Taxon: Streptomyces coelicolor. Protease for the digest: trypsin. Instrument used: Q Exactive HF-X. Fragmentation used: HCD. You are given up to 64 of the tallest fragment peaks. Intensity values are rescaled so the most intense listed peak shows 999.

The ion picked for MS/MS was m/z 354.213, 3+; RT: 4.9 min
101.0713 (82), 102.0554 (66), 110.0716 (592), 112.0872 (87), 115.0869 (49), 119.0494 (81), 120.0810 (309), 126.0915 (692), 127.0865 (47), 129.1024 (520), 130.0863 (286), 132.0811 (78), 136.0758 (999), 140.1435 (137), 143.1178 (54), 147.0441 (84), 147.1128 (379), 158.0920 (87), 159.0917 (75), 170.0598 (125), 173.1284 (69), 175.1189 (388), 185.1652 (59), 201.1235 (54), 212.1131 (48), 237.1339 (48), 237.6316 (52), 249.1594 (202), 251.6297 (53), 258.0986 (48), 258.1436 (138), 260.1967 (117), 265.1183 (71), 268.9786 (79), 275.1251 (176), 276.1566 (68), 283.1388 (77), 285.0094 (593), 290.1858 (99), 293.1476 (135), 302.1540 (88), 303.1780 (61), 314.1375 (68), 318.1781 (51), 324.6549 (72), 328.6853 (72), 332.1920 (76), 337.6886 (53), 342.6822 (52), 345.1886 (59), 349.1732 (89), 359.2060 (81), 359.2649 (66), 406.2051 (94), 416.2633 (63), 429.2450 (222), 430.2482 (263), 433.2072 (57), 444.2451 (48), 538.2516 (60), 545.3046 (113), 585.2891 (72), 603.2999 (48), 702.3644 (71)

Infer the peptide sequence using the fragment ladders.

Neutral precursor mass: 1059.617 Da, from m/z 354.213 at charge 3+.

We read the y series from the C-terminus, starting from water plus a proton (19.018):
y1 147.1128: +128.0950 = K
y2 260.1967: +113.0839 = L/I
y3 359.2649: +99.0682 = V
What is left from the last y ion to MH+: 701.36 = unidentified residues

From the N-terminus, the b series, with one proton (1.007) as its origin:
b2 275.1251: +274.1178 = possibly H + H
b? 603.2999: +328.1748 = unidentified residues
b? 702.3644: +99.0645 = V
The whole peptide (MH+ - H2O) lies 340.25 above the last b ion, matching unidentified residues

So far the sequence reads <274.1178><328.1748>VVLK, with masses in place of the unread parts. Each L may be isoleucine.

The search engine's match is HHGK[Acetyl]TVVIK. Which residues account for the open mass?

Gap 274.1178 -> HH (274.118)
Gap 328.1748 -> GK[Acetyl]T (328.175)
The peptide's calculated mass is 1059.619 Da.

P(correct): 99%
Identified fragments:
y1 147.1128
y2 260.1967
y3 359.2649
b2 275.1251
b4 2+ 251.6297
b5 603.2999
b5 2+ 302.1540
b6 702.3644
y1-H2O 129.1024
y1-NH3 130.0863
b3-H2O 314.1375
b5-H2O 585.2891
b5-H2O 2+ 293.1476
b6-H2O 2+ 342.6822
imm(H) 110.0716
imm(K(ac)-NH3) 126.0915
imm(K(ac)) 143.1178